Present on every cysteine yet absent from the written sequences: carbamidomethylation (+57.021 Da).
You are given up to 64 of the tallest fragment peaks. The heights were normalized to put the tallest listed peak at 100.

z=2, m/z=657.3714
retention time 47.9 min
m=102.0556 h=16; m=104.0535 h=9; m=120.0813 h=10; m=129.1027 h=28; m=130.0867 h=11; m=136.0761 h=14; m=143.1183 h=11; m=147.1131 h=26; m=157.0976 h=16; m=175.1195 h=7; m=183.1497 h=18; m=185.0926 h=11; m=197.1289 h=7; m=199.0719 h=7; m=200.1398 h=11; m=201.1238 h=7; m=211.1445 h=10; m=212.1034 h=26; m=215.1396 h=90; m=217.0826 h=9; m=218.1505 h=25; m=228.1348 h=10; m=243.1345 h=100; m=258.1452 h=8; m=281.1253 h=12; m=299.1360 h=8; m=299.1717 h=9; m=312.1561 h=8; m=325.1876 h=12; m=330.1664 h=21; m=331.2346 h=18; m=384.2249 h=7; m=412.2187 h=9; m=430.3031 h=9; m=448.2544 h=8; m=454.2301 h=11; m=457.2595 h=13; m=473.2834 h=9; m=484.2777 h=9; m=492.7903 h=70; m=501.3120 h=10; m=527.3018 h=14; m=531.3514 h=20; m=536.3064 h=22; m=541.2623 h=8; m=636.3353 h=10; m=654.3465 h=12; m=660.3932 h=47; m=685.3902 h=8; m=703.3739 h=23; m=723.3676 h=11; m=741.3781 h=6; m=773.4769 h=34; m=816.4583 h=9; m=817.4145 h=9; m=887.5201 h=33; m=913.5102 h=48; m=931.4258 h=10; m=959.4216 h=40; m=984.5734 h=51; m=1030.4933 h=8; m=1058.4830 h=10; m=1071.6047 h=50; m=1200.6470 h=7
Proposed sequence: LESPNIETVIAK
Assignment confidence: 0.99
Competing matches: n/a
Modifications: none
Mass error: +3.4 ppm
Explained intensity: 73%
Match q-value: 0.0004
Measured neutral mass: 1312.728 Da
Termini: one end was not made by the enzyme
Residues whose order the peaks leave open: none
Explained peaks:
- immonium E, 102.0556
- y1-H2O, 129.1027
- y1-NH3, 130.0867
- y1, 147.1131
- internal SP-CO, 157.0976
- internal SP, 185.0926
- internal ES-H2O, 199.0719
- y2-H2O, 200.1398
- y2-NH3, 201.1238
- internal PN, 212.1034
- a2, 215.1396
- internal ES, 217.0826
- y2, 218.1505
- internal NI, 228.1348
- b2, 243.1345
- internal SPN-H2O, 281.1253
- internal SPN, 299.1360
- b3-H2O, 312.1561
- internal PNI, 325.1876
- b3, 330.1664
- y3, 331.2346
- internal SPNI, 412.2187
- y4, 430.3031
- internal PNIE, 454.2301
- y9-NH3^2, 484.2777
- y9^2, 492.7903
- y10-H2O^2, 527.3018
- y5, 531.3514
- y10^2, 536.3064
- b5, 541.2623
- b6-H2O, 636.3353
- b6, 654.3465
- y6, 660.3932
- y7, 773.4769
- y8, 887.5201
- y9, 984.5734
- y10, 1071.6047
- y11, 1200.6470

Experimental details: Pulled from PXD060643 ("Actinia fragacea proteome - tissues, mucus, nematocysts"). The sample derives from Actinia fragacea. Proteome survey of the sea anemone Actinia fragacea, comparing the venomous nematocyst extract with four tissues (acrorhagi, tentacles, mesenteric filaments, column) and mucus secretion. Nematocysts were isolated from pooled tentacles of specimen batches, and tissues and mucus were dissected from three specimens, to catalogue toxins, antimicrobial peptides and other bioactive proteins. Sample conditions: extract: SDT buffer protein extract, trypsin digest. Protease for the digest: trypsin. Recorded with HCD fragmentation (instrument: Q Exactive HF).